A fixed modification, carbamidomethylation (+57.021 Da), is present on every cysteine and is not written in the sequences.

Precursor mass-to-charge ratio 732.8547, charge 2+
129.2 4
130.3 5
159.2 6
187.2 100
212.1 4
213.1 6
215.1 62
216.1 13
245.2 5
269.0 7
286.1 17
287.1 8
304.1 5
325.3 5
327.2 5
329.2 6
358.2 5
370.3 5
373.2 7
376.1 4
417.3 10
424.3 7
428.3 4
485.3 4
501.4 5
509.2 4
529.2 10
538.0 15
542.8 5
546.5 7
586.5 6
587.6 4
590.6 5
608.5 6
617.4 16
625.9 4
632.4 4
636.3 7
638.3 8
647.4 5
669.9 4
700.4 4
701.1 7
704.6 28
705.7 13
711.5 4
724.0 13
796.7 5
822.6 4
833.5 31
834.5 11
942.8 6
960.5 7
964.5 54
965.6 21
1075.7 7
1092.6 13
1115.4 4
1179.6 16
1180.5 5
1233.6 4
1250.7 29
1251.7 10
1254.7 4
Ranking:
1. TIASQMESAELER (prob. 99%)
Theoretical neutral mass: 1463.6926 Da
Mass error: +1.5 ppm
Explained intensity: 71%
Bonds covered: 10 of 12
Protein match: DNA topoisomerase 1 (topA, A0AAX3WAC4)
Protein's organism: Methylorubrum extorquens
Observed mass: 1463.695 Da
Residues the ladder does not order: T1-I2, E12-R13
What each peak is: 187.2 a2, 215.1 b2, 286.1 b3, 304.1 y2, 373.2 b4, 417.3 y3, 501.4 b5, 529.2 y4-NH3, 538.0 y9-H2O(2+), 546.5 y4, 617.4 y5, 625.9 y11(2+), 632.4 b6, 704.6 y6, 705.7 y6+i, 724.0 p-H2O(2+), 833.5 y7, 834.5 y7+i, 964.5 y8, 965.6 y8+i, 1092.6 y9, 1179.6 y10, 1180.5 y10+i, 1233.6 y11-NH3, 1250.7 y11, 1251.7 y11+i

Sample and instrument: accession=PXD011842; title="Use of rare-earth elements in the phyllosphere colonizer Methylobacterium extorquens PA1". Material from Methylorubrum extorquens PA1 was analysed. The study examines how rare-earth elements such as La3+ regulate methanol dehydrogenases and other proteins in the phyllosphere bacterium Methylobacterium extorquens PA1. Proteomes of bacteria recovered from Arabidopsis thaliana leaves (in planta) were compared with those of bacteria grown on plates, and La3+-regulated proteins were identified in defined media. Sample conditions: strain: PA1; material: bacterial cells. Digestion: trypsin. Run on Orbitrap Fusion, fragmented with HCD. MS2 resolution: low (0.5 m/z tolerance).